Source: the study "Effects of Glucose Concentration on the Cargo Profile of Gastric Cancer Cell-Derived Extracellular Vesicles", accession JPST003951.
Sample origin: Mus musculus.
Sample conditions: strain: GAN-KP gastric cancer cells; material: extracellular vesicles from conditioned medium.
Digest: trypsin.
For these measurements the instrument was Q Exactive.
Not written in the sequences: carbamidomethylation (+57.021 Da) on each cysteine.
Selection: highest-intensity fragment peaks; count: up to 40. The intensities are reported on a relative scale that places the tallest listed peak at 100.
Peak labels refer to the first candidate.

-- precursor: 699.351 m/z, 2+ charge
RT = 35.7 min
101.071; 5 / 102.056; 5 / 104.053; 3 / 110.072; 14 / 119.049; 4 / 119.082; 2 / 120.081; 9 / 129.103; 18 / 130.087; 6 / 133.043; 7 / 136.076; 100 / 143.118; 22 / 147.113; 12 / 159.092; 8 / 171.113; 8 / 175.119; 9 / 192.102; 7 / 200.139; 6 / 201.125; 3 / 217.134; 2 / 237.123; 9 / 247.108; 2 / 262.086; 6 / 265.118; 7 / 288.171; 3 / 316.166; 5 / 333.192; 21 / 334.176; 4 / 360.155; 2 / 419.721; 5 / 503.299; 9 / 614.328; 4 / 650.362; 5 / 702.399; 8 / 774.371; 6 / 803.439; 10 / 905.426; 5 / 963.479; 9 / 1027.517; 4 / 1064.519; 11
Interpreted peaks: 101.071 is Imm-Q, 129.103 is y1-H2O, 130.087 is y1-NH3, 133.043 is Imm-C(cam), 136.076 is Imm-Y, 143.118 is a2, 147.113 is y1, 159.092 is Imm-W, 171.113 is b2, 237.123 is int. YT-CO, 247.108 is int. YT-H2O, 262.086 is int. TC, 265.118 is int. YT, 316.166 is b3-H2O, 333.192 is y2, 334.176 is b3, 503.299 is y4, 614.328 is y5-NH3, 702.399 is y6, 803.439 is y7, 963.479 is y8, 1064.519 is y9
Rank 1: GIYTCTAQGIWK
Probability: 0.99
Share of listed intensity explained: 75%
Cleavages seen: 8 of 11
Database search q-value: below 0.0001